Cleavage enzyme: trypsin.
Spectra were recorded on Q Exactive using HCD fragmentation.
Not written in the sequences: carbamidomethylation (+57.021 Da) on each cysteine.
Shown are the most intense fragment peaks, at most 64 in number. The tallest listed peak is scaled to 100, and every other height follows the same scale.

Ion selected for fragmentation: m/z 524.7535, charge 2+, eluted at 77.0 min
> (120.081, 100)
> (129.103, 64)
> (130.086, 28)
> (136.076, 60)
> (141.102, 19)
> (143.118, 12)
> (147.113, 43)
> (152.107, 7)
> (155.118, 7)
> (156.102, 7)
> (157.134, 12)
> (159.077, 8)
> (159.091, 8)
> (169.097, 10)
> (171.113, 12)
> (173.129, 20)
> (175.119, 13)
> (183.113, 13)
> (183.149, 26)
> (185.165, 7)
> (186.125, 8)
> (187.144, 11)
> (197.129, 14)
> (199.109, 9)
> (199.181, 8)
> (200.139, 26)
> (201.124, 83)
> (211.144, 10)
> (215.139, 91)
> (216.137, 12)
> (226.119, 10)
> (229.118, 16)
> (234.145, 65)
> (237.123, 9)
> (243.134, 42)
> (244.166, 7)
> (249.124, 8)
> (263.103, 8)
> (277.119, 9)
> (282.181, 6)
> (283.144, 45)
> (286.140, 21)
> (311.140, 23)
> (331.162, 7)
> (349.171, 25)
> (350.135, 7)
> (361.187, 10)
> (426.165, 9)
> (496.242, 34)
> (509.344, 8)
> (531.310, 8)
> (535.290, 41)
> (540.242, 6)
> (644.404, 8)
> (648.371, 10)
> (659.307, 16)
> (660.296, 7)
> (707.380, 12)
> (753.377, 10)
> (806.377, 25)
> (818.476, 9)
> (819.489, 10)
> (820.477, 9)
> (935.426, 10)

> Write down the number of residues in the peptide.
8 residues in total.

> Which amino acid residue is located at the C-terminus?
K, lysine.

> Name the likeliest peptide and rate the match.
LEFYFDSK
Match probability: 99%

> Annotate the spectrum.
imm F (120.081), y1-H2O (129.103), y1-NH3 (130.086), imm Y (136.076), y1 (147.113), a2 (215.139), y2-H2O (216.137), y2 (234.145), b2 (243.134), internal EF-CO (249.124), internal FD (263.103), internal EF (277.119), internal FY-CO (283.144), internal FY (311.140), y3-H2O (331.162), y3 (349.171), internal FDS (350.135), internal YFD (426.165), y4 (496.242), y5 (659.307), y6 (806.377), y7 (935.426)

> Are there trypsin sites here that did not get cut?
No, none.

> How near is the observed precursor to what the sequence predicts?
Using the theoretical m/z of 524.7529, one obtains an error of +1.1 ppm.